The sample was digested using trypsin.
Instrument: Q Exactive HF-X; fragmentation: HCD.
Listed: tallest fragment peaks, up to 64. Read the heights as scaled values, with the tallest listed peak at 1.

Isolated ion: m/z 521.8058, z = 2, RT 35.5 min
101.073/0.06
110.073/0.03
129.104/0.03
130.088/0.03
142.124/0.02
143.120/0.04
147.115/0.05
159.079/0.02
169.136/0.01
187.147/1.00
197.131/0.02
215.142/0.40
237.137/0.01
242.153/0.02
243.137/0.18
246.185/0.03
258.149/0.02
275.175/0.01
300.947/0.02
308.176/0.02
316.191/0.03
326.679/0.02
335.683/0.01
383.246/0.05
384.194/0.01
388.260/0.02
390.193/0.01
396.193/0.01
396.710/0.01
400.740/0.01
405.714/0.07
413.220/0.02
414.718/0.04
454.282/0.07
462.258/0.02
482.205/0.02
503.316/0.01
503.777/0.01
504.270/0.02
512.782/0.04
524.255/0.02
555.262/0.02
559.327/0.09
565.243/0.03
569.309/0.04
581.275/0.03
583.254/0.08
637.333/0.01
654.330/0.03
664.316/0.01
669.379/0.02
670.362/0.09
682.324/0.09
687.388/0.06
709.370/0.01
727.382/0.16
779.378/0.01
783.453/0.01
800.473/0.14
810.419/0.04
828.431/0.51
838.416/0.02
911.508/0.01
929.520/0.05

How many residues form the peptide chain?
Residue count: 9.

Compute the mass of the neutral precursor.
From (m/z − 1.00728) × 2 we get 1041.597 Da.

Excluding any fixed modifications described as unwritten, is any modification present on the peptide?
The answer is no.

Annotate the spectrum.
215.142 → a2+
243.137 → b2+
800.473 → y7+
559.327 → y5+
670.362 → y6-NH3+
687.388 → y6+
101.073 → Q immonium
147.115 → y1+
929.520 → y8+
129.104 → y1-H2O+
130.088 → y1-NH3+
258.149 → y2-NH3+
388.260 → y3+
413.220 → internal IQGN
275.175 → y2+
911.508 → y8-H2O+
400.740 → y7++
783.453 → y7-NH3+
637.333 → b6-H2O+
335.683 → y6-NH3++

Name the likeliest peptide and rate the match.
IEIQGNLQK - 0.99

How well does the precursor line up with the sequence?
Against the calculated m/z of 521.7982, the error is +14.6 ppm.

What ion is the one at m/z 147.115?
m/z 147.115 is y1+: the last residue (K), charge 1+.

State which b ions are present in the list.
b2.

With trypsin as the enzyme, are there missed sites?
Zero.